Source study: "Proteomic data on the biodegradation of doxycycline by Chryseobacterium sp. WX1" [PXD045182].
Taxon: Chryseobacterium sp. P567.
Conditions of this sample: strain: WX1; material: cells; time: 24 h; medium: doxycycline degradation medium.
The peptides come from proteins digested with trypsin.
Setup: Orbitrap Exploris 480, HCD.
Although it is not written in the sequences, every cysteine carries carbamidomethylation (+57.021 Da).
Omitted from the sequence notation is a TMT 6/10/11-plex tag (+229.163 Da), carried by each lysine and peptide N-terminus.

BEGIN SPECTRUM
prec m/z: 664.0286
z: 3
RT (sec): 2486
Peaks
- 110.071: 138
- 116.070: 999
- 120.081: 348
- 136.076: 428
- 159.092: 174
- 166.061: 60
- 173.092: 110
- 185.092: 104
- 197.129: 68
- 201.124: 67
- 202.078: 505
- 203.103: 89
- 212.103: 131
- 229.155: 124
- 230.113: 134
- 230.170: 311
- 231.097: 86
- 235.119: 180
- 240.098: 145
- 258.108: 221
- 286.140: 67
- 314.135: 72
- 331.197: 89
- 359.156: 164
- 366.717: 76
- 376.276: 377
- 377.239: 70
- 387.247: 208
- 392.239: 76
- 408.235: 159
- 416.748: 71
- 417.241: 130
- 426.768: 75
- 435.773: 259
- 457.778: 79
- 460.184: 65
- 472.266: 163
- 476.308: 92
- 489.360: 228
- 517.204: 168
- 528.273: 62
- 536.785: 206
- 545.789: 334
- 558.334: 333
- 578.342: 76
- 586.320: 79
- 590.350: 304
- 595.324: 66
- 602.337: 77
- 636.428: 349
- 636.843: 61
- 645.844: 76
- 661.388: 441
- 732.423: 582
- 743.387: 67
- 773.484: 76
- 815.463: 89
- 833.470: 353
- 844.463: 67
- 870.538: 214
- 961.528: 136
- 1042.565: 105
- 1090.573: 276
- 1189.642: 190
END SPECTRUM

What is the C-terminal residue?
Proline [P].

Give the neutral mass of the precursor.
First m/z − 1.00728, then × 3: 1989.064 Da.

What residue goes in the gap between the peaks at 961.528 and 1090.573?
The distance between the peaks is 129.045, which fits the residue mass of glutamate (E), 129.043.

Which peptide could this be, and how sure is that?
FVNAATQEVTTEQLLP, 0.99

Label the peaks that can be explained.
116.070: y1, 120.081: immonium F, 229.155: y2, 230.170: whole tag, 359.156: int TQE, 377.239: b1, 476.308: b2, 590.350: b3, 661.388: b4, 732.423: b5, 815.463: b6-H2O, 833.470: b6, 961.528: b7, 1090.573: b8, 1189.642: b9

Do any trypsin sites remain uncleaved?
Zero.

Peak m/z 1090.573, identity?
The peak at m/z 1090.573 belongs to b8, i.e. the first 8 residues (FVNAATQE), charge 1+.

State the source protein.
ATP synthase gamma chain (atpG, A0A1N7JYQ3, Chryseobacterium gambrini), residues 173 to 188; number of other genes with the same peptide: 1.